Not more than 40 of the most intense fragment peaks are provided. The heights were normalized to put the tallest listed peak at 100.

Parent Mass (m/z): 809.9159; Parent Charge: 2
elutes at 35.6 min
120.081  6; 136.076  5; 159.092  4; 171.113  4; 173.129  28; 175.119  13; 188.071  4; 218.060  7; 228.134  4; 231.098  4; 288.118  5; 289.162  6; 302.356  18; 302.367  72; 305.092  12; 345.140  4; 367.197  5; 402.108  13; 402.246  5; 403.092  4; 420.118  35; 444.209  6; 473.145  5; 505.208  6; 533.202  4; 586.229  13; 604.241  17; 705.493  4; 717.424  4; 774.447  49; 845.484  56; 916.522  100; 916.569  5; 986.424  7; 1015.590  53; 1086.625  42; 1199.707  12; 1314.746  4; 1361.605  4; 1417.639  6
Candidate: C(cam)GSDLAVAAGTTLLNR
Probability: 99%
Modifications: carbamidomethylation on C1
Molecular formula: C66H115N21O24S
Precursor error: +1.7 ppm
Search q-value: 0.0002
Observed mass: 1617.817 Da
Cleavage: one end was not made by the enzyme
Order taken from the database: C1-G2, T11-L13
Annotated peaks:
| m/z | ion |
|---|---|
| 916.522 | y9 |
| 845.484 | y8 |
| 1015.590 | y10 |
| 774.447 | y7 |
| 1086.625 | y11 |
| 420.118 | b4 |
| 604.241 | b6 |
| 586.229 | b6-18 |
| 402.108 | b4-18 |
| 175.119 | y1 |
| 1199.707 | y12 |
| 305.092 | b3 |
| 218.060 | b2 |
| 289.162 | y2 |
| 505.208 | a5 |
| 402.246 | y3 |
| 1314.746 | y13 |
| 171.113 | int. AV |
| 533.202 | b5 |
| 717.424 | y6 |
| 228.134 | int. LN |

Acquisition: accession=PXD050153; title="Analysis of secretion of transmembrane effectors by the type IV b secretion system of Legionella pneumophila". Biological source: Legionella pneumophila. Proteolysis was carried out with trypsin. Precursors were fragmented using HCD; instrument: Q Exactive.